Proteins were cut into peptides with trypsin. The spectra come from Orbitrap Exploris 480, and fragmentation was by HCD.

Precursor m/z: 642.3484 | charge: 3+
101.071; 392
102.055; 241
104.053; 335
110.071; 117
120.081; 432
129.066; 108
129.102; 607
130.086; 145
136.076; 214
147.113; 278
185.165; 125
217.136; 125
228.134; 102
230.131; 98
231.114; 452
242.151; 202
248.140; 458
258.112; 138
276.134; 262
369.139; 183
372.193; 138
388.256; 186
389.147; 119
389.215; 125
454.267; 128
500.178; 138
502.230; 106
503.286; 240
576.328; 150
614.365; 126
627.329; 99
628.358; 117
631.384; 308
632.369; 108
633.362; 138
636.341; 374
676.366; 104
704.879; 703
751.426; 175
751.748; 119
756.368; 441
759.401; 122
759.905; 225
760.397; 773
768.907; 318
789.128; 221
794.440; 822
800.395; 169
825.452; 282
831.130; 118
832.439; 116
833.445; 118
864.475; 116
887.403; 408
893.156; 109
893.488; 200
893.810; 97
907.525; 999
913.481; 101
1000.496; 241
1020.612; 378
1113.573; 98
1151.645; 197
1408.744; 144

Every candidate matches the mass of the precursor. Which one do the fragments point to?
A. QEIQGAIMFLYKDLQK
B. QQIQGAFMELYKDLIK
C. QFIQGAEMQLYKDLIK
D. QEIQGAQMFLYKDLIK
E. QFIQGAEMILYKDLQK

(E)
Series b and y, matched ions: 8 for A, 1 for B, 11 for C, 2 for D and 17 for E.

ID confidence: 0.99
Annotation: a1 = 101.071, imm(E) = 102.055, imm(M) = 104.053, imm(F) = 120.081, int(GA) = 129.066, y1-18 = 129.102, y1-17 = 130.086, imm(Y) = 136.076, y1 = 147.113, int(IQ) = 242.151, a2 = 248.140, b2 = 276.134, b3-17 = 372.193, y3 = 388.256, int(GAEM) = 389.147, b3 = 389.215, y7^2 = 454.267, y4 = 503.286, y9^2 = 576.328, b6-18 = 627.329, y5 = 631.384, parent-18^3 = 636.341, y11^2 = 676.366, y12^2 = 704.879, b7-18 = 756.368, y13-18^2 = 759.905, y13^2 = 768.907, y6 = 794.440, y14^2 = 825.452, b8-18 = 887.403, y7 = 907.525, b9-18 = 1000.496, y8 = 1020.612, b10-18 = 1113.573, y9 = 1151.645, y12 = 1408.744